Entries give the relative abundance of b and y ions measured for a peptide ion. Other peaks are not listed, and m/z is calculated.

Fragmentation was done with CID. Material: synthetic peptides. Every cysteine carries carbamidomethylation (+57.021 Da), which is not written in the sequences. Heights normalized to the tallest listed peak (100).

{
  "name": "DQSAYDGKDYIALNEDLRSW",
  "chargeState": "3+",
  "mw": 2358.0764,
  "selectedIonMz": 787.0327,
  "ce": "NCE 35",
  "mz_array": [244.093, 292.129, 402.162, 448.230, 460.217, 516.759, 552.278, 561.314, 565.225, 572.233, 608.820, 628.775, 664.294, 676.341, 680.252, 690.351, 720.836, 737.274, 747.865, 777.857, 805.384, 840.423, 842.378, 865.369, 897.936, 899.892, 919.427, 956.434, 979.468, 980.396, 1014.987, 1032.511, 1034.484, 1058.503, 1078.000, 1103.548, 1143.459, 1216.632, 1256.543, 1327.580, 1440.664],
  "intensity_array": [2, 10, 2, 13, 2, 2, 3, 8, 3, 2, 1, 5, 24, 14, 3, 5, 23, 6, 5, 11, 8, 2, 15, 2, 4, 5, 19, 22, 8, 4, 3, 4, 100, 13, 49, 4, 4, 1, 5, 6, 2],
  "annotation": ["b2", "y2", "b4", "y3", "y7++", "y8++", "y9++", "y4", "b5", "b10++", "y10++", "b11++", "b12++", "y5", "b6", "y11++", "b13++", "b7", "y12++", "b14++", "y6", "y14++", "b15++", "b8", "y15++", "b16++", "y7", "b17++", "y16++", "b9", "y17++", "y8", "b18++", "y18++", "b19++", "y9", "b10", "y10", "b11", "b12", "b13"]
}

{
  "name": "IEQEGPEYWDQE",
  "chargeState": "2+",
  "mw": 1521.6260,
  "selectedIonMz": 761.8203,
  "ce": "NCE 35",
  "mz_array": [243.134, 276.119, 371.193, 391.146, 500.235, 557.257, 577.225, 654.309, 740.289, 783.352, 869.331, 946.415, 966.384, 1023.405, 1132.495, 1152.448, 1247.521, 1375.580],
  "intensity_array": [2, 6, 12, 27, 33, 16, 84, 5, 100, 63, 2, 85, 29, 43, 62, 19, 12, 10],
  "annotation": ["b2", "y2", "b3", "y3", "b4", "b5", "y4", "b6", "y5", "b7", "y6", "b8", "y7", "y8", "b9", "y9", "b10", "b11"]
}

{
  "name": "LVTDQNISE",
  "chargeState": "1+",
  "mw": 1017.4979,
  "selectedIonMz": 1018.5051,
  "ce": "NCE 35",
  "mz_array": [429.234, 557.293, 590.278, 671.336, 705.305, 784.420, 806.353, 871.452],
  "intensity_array": [2, 6, 4, 15, 3, 100, 16, 38],
  "annotation": ["b4", "b5", "y5", "b6", "y6", "b7", "y7", "b8"]
}

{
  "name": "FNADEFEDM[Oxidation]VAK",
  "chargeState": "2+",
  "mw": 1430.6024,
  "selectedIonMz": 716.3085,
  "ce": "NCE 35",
  "mz_array": [218.150, 262.119, 317.218, 333.156, 354.665, 448.183, 464.254, 577.225, 579.281, 585.753, 642.774, 708.323, 724.294, 853.336, 855.392, 968.363, 984.434, 1099.461, 1115.399, 1170.498, 1214.467, 1284.541, 1285.504],
  "intensity_array": [4, 27, 7, 17, 2, 17, 13, 24, 40, 8, 10, 100, 3, 10, 89, 9, 46, 56, 4, 86, 11, 4, 20],
  "annotation": ["y2", "b2", "y3", "b3", "y6++", "b4", "y4", "b5", "y5", "y10++", "y11++", "y6", "b6", "b7", "y7", "b8", "y8", "y9", "b9", "y10", "b10", "y11", "b11"]
}

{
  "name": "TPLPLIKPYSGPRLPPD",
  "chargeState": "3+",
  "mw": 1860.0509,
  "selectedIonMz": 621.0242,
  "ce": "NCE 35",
  "mz_array": [199.108, 231.098, 312.192, 328.150, 441.234, 512.315, 522.329, 549.783, 584.342, 597.336, 613.830, 635.413, 670.372, 694.388, 710.919, 726.914, 751.410, 763.508, 767.461, 775.440, 815.988, 831.983, 838.442, 864.514, 880.509, 1098.558],
  "intensity_array": [2, 5, 14, 5, 3, 3, 2, 5, 3, 2, 2, 2, 3, 3, 2, 6, 8, 2, 12, 100, 24, 31, 4, 1, 2, 7],
  "annotation": ["b2", "y2", "b3", "y3", "y4", "b9++", "b5", "y10++", "b11++", "y5", "y11++", "b6", "y12++", "y6", "b13++", "y13++", "y7", "b7", "b14++", "y14++", "b15++", "y15++", "y8", "b16++", "y16++", "y10"]
}

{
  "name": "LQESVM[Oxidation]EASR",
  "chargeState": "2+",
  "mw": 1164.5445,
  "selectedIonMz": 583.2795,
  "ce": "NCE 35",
  "mz_array": [242.150, 262.151, 333.188, 371.193, 458.225, 462.231, 526.737, 557.293, 609.266, 704.328, 708.334, 795.367, 833.371, 904.408, 924.409, 991.440],
  "intensity_array": [31, 6, 5, 13, 3, 7, 10, 6, 21, 2, 8, 36, 2, 4, 100, 2],
  "annotation": ["b2", "y2", "y3", "b3", "b4", "y4", "y9++", "b5", "y5", "b6", "y6", "y7", "b7", "b8", "y8", "b9"]
}

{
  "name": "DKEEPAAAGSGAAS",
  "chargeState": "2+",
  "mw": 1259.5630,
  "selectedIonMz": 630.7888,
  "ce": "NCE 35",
  "mz_array": [373.172, 392.178, 449.199, 502.214, 507.230, 520.236, 542.749, 573.275, 578.267, 591.273, 599.267, 670.304, 741.341, 759.363, 812.378, 869.400, 888.406, 956.432, 1013.453, 1017.448, 1084.491],
  "intensity_array": [2, 1, 13, 19, 2, 15, 16, 7, 100, 7, 3, 7, 27, 28, 26, 3, 3, 3, 1, 2, 7],
  "annotation": ["b3", "y5", "y6", "b4", "b11++", "y7", "b12++", "y13++", "b13++", "y8", "b5", "b6", "b7", "y10", "b8", "b9", "y11", "b10", "b11", "y12", "b12"]
}

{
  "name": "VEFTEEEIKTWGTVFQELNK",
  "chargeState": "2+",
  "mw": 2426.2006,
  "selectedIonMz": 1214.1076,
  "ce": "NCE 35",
  "mz_array": [374.240, 503.282, 603.798, 606.277, 611.317, 631.341, 696.838, 725.888, 735.320, 775.872, 778.409, 825.406, 846.951, 864.362, 877.478, 911.473, 962.970, 975.994, 977.446, 978.525, 1026.518, 1027.491, 1035.547, 1084.033, 1100.052, 1105.541, 1141.055, 1164.573, 1206.589, 1221.626, 1322.674, 1392.668, 1449.690, 1450.769, 1550.737, 1563.853, 1649.806, 1692.896, 1796.874, 1821.938, 1924.933, 1950.981],
  "intensity_array": [4, 9, 1, 3, 1, 9, 2, 4, 7, 3, 47, 2, 14, 30, 19, 10, 2, 4, 37, 33, 17, 11, 91, 3, 44, 9, 9, 9, 5, 18, 100, 19, 8, 60, 6, 29, 13, 16, 5, 10, 5, 2],
  "annotation": ["y3", "y4", "b10++", "b5", "y10++", "y5", "b11++", "y12++", "b6", "b13++", "y6", "b14++", "y14++", "b7", "y7", "y15++", "b16++", "y16++", "b8", "y8", "y17++", "b17++", "y9", "b18++", "y18++", "b9", "b19++", "y19++", "b10", "y10", "y11", "b11", "b12", "y12", "b13", "y13", "b14", "y14", "b15", "y15", "b16", "y16"]
}

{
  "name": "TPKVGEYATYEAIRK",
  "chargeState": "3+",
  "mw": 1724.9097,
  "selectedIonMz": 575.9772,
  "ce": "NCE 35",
  "mz_array": [199.108, 244.171, 303.214, 308.692, 327.203, 388.203, 390.224, 416.298, 423.721, 426.271, 440.748, 474.245, 476.267, 483.293, 487.335, 555.777, 557.798, 612.335, 616.378, 620.298, 622.320, 650.830, 655.817, 700.364, 712.359, 764.412, 775.398, 779.441, 790.409, 812.938, 846.436, 880.489, 947.483, 951.526],
  "intensity_array": [6, 3, 6, 3, 9, 6, 21, 15, 6, 12, 29, 9, 15, 24, 53, 29, 29, 15, 56, 6, 6, 44, 6, 100, 6, 71, 15, 38, 26, 9, 21, 21, 12, 6],
  "annotation": ["b2", "y4++", "y2", "y5++", "b3", "b7++", "y6++", "y3", "b8++", "b4", "y7++", "b9++", "y8++", "b5", "y4", "b10++", "y9++", "b6", "y5", "b11++", "y10++", "y11++", "b12++", "y12++", "b13++", "y13++", "b7", "y6", "b14++", "y14++", "b8", "y7", "b9", "y8"]
}

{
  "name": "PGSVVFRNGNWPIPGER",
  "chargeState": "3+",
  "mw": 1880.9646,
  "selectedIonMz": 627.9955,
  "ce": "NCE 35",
  "mz_array": [229.622, 242.114, 286.164, 334.690, 341.182, 361.183, 372.214, 427.730, 429.235, 440.250, 458.236, 484.751, 513.262, 514.767, 570.283, 571.320, 587.319, 607.807, 648.334, 656.333, 668.373, 712.875, 721.868, 743.420, 761.402, 771.402, 820.936, 854.452, 857.463, 864.452, 892.963, 914.484, 968.495, 1028.527, 1214.607],
  "intensity_array": [2, 3, 2, 7, 6, 1, 1, 6, 2, 6, 37, 2, 1, 8, 7, 14, 4, 35, 12, 9, 100, 16, 53, 4, 1, 70, 17, 10, 16, 39, 37, 2, 1, 8, 7],
  "annotation": ["y4++", "b3", "y5++", "y6++", "b4", "y3", "b7++", "y7++", "b8++", "b5", "y4", "y8++", "y9++", "b10++", "y10++", "y5", "b6", "b11++", "y11++", "b12++", "y6", "b13++", "y12++", "b7", "b14++", "y13++", "y14++", "y7", "b8", "y15++", "y16++", "b9", "y8", "b10", "b11"]
}

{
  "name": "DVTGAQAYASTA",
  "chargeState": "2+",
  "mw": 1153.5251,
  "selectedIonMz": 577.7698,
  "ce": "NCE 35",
  "mz_array": [191.103, 215.103, 278.135, 316.150, 349.172, 373.172, 444.209, 512.235, 583.272, 643.305, 711.331, 782.368, 806.368, 839.389, 877.405, 940.437, 964.437, 1065.485],
  "intensity_array": [13, 13, 26, 21, 32, 11, 79, 100, 13, 76, 87, 11, 89, 24, 74, 16, 32, 5],
  "annotation": ["y2", "b2", "y3", "b3", "y4", "b4", "b5", "y5", "y6", "b7", "y7", "y8", "b8", "y9", "b9", "y10", "b10", "b11"]
}